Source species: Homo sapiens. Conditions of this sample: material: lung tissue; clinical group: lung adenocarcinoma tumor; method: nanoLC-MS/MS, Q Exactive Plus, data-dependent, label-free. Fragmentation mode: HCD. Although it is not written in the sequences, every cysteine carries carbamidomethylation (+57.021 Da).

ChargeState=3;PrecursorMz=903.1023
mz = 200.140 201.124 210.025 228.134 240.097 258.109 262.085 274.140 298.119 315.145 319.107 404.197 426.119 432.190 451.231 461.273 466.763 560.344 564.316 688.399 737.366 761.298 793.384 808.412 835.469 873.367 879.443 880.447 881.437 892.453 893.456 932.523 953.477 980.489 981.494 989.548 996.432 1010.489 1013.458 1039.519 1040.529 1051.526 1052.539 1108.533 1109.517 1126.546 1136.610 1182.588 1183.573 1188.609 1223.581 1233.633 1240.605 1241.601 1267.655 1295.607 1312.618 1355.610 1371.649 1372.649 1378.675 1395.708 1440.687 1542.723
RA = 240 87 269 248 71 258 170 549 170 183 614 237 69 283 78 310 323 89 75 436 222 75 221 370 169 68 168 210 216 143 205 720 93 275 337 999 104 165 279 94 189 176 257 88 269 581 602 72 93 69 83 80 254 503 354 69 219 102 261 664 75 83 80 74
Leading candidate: NLGQDADEGILWQMFGPFGAVTNVK - highly likely, 90%
PTMs: none
Formula: C122H183N31O37S
Monoisotopic mass: 2706.3112 Da
Error: -9.6 ppm
Measured neutral mass: 2706.285 Da
Residues the ladder does not order: N1-L2, G3-I10, G19-A20, T22-K25
Explained peaks: {"200.140": "a2", "201.124": "internal VT", "228.134": "b2", "315.145": "internal WQ", "461.273": "y4", "466.763": "y9++", "560.344": "y5", "688.399": "y7", "835.469": "y8", "932.523": "y9", "989.548": "y10", "996.432": "b10-NH3", "1013.458": "b10", "1108.533": "b11-H2O", "1109.517": "b11-NH3", "1126.546": "b11", "1136.610": "y11", "1240.605": "y23++", "1267.655": "y12", "1295.607": "b12-NH3", "1312.618": "b12", "1378.675": "y13-NH3", "1395.708": "y13", "1440.687": "b13"}